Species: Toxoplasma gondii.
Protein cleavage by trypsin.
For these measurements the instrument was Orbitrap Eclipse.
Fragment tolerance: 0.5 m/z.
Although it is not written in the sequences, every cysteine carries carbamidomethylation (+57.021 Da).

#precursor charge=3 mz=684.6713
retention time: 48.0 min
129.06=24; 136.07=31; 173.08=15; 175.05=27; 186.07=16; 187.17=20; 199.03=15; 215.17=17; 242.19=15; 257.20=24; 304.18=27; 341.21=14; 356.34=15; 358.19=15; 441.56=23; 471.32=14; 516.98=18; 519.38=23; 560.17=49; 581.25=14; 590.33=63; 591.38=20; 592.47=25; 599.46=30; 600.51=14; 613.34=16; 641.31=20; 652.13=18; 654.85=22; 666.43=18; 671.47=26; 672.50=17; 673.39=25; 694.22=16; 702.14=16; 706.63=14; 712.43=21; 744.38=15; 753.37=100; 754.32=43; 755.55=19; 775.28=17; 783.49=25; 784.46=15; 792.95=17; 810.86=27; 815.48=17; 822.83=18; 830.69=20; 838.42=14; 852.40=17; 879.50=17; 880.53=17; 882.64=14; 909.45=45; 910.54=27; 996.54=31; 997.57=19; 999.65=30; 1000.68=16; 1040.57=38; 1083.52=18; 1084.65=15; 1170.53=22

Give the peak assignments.
175.05  y1
304.18  y2
590.33  y5
753.37  y6
852.40  y7
909.45  y8
996.54  y9
1083.52  y10
1170.53  y11
242.19  b2
471.32  b4
599.46  b5
712.43  b6
783.49  b7
882.64  b8
136.07  imm Y
591.38  y5 isotope
600.51  b5 isotope
754.32  y6 isotope
784.46  b7 isotope
910.54  y8 isotope
997.57  y9 isotope
1084.65  y10 isotope

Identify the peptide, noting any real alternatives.
LQQTQLAVSSSGVYGNDER 99%

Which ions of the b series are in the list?
b2, b4, b5, b6, b7 and b8.

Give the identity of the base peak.
Ion: y6. m/z: 753.37. Corresponds to the last 6 residues (YGNDER), charge 1+.